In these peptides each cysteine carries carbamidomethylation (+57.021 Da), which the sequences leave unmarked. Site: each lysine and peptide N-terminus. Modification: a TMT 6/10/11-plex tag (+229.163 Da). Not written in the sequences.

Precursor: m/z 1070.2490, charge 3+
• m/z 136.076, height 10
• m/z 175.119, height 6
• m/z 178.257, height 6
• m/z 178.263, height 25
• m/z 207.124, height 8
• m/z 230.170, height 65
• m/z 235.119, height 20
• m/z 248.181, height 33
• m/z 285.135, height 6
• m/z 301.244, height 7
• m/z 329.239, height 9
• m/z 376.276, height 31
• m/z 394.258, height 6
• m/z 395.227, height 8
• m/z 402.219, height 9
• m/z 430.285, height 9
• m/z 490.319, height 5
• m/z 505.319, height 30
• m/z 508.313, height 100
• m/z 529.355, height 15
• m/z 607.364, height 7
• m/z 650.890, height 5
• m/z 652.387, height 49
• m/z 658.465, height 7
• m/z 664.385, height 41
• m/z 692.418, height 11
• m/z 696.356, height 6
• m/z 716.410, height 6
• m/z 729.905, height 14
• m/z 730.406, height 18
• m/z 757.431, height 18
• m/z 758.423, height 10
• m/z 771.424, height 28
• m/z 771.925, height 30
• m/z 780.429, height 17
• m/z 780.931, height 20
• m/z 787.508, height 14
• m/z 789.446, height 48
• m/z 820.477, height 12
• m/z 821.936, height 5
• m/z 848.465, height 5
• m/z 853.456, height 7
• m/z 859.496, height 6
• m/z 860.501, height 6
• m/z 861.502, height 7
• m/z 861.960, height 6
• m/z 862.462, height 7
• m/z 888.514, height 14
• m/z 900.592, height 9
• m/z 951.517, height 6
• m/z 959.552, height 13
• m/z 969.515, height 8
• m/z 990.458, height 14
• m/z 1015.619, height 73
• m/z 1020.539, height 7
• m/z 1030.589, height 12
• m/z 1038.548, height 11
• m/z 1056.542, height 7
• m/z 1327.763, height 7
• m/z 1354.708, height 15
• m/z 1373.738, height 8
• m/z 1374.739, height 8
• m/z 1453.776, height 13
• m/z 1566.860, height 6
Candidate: AKELDPTNMTYITNQAAVHFEK, 99%
Elemental formula: C135[13C]12H233N32[15N]3O42S
Error: +1.4 ppm
Explained intensity: 62%
Backbone bonds with an ion: 17 of 21
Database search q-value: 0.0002
Fragment matches:
| m/z | ion |
|---|---|
| 136.076 | Imm-Y |
| 230.170 | intact tag |
| 285.135 | int HF |
| 376.276 | y1 |
| 394.258 | b3++ |
| 395.227 | y4++ |
| 505.319 | y2 |
| 508.313 | b5++ |
| 607.364 | b7++ |
| 652.387 | y3 |
| 658.465 | b2 |
| 664.385 | b8++ |
| 729.905 | b9++ |
| 730.406 | b9++ isotope |
| 780.429 | b10++ |
| 780.931 | b10++ isotope |
| 787.508 | b3 |
| 789.446 | y4 |
| 861.960 | b11++ |
| 862.462 | b11++ isotope |
| 888.514 | y5 |
| 900.592 | b4 |
| 959.552 | y6 |
| 1015.619 | b5 |
| 1030.589 | y7 |
| 1327.763 | b8 |
| 1373.738 | y10 |
| 1374.739 | y10 isotope |

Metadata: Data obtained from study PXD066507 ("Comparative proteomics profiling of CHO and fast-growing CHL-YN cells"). In terms of species, the sample is from Cricetulus griseus. Recorded for this sample: tmt channels: CHO-K1-IgG cells, CHL-YN-IgG cells, lung tissue (triplicates); fraction: 12. Enzymatic digestion was performed using trypsin. The peptide ions were fragmented by HCD; the mass spectrometer was Orbitrap Fusion Lumos.